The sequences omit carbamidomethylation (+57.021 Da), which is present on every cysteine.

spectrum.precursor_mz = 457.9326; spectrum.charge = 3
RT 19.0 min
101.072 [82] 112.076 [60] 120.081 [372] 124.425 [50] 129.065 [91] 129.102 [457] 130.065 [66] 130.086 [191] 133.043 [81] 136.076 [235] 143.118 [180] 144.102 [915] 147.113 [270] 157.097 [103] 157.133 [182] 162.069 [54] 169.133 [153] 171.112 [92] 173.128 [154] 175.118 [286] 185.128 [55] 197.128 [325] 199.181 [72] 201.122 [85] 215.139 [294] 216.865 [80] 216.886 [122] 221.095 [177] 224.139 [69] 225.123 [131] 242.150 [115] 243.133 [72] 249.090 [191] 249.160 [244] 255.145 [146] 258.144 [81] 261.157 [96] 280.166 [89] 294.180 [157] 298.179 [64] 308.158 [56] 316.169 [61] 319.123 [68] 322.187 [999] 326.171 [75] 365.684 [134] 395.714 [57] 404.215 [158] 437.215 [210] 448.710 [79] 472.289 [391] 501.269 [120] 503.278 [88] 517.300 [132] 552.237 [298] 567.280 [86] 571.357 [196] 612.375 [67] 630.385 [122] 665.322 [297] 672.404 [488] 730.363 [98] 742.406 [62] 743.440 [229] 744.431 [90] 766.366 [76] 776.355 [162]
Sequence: KPSSTLQILGAEK
Chance of being right: 0.90
Next best: none
PTMs: none | Formula: C60H106N16O20 | Calculated mass: 1370.7769 Da | Mass error: -0.7 ppm | Matched intensity: 16% | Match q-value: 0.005 | Precursor neutral mass: 1370.776 Da
Fragment ions: 147.113 is y1, 404.215 is y4, 517.300 is y5, 630.385 is y6, 157.097 is b3 2+, 501.269 is b5, 742.406 is b7, 129.102 is y1-H2O, 130.086 is y1-NH3, 258.144 is y2-H2O, 612.375 is y6-H2O, 101.072 is Imm-Q

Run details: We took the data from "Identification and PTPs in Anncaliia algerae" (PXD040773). Sample from Anncaliia algerae. Digestion was done with trypsin. Note that the data were acquired on Q Exactive HF with HCD fragmentation.